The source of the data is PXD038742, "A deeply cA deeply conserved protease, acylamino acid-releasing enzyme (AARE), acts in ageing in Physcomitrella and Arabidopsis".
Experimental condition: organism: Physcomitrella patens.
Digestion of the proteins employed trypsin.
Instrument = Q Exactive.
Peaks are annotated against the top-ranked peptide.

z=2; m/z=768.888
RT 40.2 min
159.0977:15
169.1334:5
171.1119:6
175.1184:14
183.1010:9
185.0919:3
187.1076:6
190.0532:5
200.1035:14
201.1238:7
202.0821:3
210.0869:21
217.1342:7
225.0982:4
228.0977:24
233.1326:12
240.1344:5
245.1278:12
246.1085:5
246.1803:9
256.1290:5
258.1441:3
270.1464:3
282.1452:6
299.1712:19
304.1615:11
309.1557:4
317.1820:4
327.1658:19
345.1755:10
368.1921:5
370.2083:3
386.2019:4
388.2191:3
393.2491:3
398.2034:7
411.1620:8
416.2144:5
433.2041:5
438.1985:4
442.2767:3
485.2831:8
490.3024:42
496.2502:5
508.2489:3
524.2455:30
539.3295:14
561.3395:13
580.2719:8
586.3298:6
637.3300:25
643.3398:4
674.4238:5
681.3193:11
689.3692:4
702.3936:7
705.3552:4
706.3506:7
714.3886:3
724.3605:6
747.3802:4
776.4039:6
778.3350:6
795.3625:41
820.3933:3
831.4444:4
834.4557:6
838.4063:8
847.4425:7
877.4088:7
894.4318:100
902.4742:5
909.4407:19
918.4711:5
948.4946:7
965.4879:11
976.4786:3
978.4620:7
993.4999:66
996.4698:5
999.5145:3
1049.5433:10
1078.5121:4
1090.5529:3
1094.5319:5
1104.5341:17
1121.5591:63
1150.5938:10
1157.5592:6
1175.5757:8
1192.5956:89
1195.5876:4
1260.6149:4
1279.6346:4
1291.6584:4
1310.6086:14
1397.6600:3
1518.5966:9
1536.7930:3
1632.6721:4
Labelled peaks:
* 175.1184 = y1
* 304.1615 = y2
* 433.2041 = y3
* 580.2719 = y4
* 681.3193 = y5
* 795.3625 = y6
* 894.4318 = y7
* 993.4999 = y8
* 1121.5591 = y9
* 1192.5956 = y10
* 1291.6584 = y11
* 246.1085 = b3
* 345.1755 = b4
* 416.2144 = b5
* 643.3398 = b7
* 778.3350 = y6-NH3
* 877.4088 = y7-NH3
* 976.4786 = y8-NH3
* 1104.5341 = y9-NH3
* 1175.5757 = y10-NH3
* 637.3300 = y11-H2O 2+
* 724.3605 = y13-H2O 2+
* 228.0977 = b3-H2O
* 327.1658 = b4-H2O
* 398.2034 = b5-H2O
* 317.1820 = a4
* 388.2191 = a5
* 171.1119 = internal-VA
* 187.1076 = internal-SV
* 200.1035 = internal-AQ
* 240.1344 = internal-SVA-H2O
* 258.1441 = internal-SVA
* 299.1712 = internal-VAQ
* 386.2019 = internal-SVAQ
Best candidate: ASSVAQVVNTFEER
Reliability: 0.99
Modifications: none
Theoretical neutral mass: 1535.7580 Da
Backbone bonds with an ion: 11 of 13
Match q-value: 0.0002
Precursor neutral mass: 1535.761 Da